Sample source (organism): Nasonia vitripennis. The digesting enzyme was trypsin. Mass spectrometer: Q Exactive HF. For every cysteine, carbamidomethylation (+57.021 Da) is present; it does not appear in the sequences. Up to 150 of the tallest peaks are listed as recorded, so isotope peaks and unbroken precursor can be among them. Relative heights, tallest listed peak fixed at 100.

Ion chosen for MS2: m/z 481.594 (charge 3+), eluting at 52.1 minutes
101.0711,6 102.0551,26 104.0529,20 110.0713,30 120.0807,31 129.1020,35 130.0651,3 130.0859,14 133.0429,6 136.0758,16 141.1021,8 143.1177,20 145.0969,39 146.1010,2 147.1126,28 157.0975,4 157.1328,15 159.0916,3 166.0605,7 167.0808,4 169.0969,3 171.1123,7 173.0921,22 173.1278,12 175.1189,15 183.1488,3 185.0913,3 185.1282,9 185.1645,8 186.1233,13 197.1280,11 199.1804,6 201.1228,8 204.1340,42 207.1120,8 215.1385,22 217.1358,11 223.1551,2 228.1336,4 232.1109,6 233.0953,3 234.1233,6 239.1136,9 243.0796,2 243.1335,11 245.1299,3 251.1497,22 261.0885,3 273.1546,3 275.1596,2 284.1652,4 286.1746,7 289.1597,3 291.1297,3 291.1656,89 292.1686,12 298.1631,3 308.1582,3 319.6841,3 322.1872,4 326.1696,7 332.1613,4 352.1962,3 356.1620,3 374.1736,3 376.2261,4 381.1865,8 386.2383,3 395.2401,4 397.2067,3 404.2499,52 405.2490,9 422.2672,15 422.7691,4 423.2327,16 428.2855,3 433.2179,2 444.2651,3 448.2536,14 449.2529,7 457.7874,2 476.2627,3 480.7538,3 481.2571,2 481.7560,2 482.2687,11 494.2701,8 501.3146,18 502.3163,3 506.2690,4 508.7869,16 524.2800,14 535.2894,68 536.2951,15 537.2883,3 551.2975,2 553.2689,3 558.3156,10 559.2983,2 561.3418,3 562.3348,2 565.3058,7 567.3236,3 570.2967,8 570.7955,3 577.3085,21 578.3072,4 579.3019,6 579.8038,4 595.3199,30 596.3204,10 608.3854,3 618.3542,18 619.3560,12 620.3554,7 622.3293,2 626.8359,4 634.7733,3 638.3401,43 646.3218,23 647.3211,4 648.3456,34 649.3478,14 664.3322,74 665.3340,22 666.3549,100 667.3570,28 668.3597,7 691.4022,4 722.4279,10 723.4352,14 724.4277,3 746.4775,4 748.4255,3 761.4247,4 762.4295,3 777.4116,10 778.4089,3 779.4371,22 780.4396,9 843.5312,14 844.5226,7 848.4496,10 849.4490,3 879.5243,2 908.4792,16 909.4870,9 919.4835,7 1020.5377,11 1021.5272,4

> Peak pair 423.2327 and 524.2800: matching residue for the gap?
Taking the difference yields 101.0473, in agreement with threonine (T), residue mass 101.0477.

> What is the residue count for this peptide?
14 amino acid residues.

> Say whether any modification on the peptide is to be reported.
No, none to report.

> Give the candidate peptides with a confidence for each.
TAIHTAAIEMLSGK
Estimated probability: 99%
Close rivals: none found

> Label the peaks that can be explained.
102.0551 E immonium | 104.0529 M immonium | 110.0713 H immonium | 129.1020 y1-18 | 130.0859 y1-17 | 145.0969 a2 | 146.1010 a2 isotope | 147.1126 y1 | 157.1328 internal-AI-28 | 173.0921 b2 | 173.1278 internal-LS-28 | 185.1282 internal-AI | 186.1233 y2-18 | 201.1228 internal-LS | 204.1340 y2 | 215.1385 internal-IE-28 | 217.1358 internal-ML-28 | 223.1551 internal-IH-28 | 233.0953 internal-EM-28 | 239.1136 internal-HT | 243.0796 internal-EM-18 | 243.1335 internal-IE | 245.1299 internal-ML | 251.1497 internal-IH | 261.0885 internal-EM | 273.1546 y3-18 | 286.1746 b3 | 289.1597 b6-18(2+) | 291.1656 y3 | 292.1686 y3 isotope | 298.1631 b6(2+) | 322.1872 internal-AIH | 332.1613 internal-MLS | 352.1962 internal-IHT | 356.1620 internal-IEM-18 | 374.1736 internal-IEM | 381.1865 internal-HTAA | 386.2383 y4-18 | 395.2401 a4 | 404.2499 y4 | 405.2490 y4 isotope | 423.2327 b4 | 506.2690 b5-18 | 524.2800 b5 | 535.2894 y5 | 536.2951 y5 isotope | 567.3236 a6 | 570.2967 y11-18(2+) | 570.7955 y11-18(2+) isotope | 577.3085 b6-18 | 578.3072 b6-18 isotope | 579.3019 y11(2+) | 579.8038 y11(2+) isotope | 595.3199 b6 | 596.3204 b6 isotope | 626.8359 y12-18(2+) | 646.3218 y6-18 | 647.3211 y6-18 isotope | 648.3456 b7-18 | 649.3478 b7-18 isotope | 664.3322 y6 | 665.3340 y6 isotope | 666.3549 b7 | 667.3570 b7 isotope | 668.3597 b7 2nd isotope | 761.4247 b8-18 | 762.4295 b8-18 isotope | 777.4116 y7 | 778.4089 y7 isotope | 779.4371 b8 | 780.4396 b8 isotope | 848.4496 y8 | 849.4490 y8 isotope | 908.4792 b9 | 909.4870 b9 isotope | 919.4835 y9 | 1020.5377 y10

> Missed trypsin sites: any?
No missed sites.

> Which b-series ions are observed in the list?
b2, b3, b4, b5, b6, b7, b8 and b9.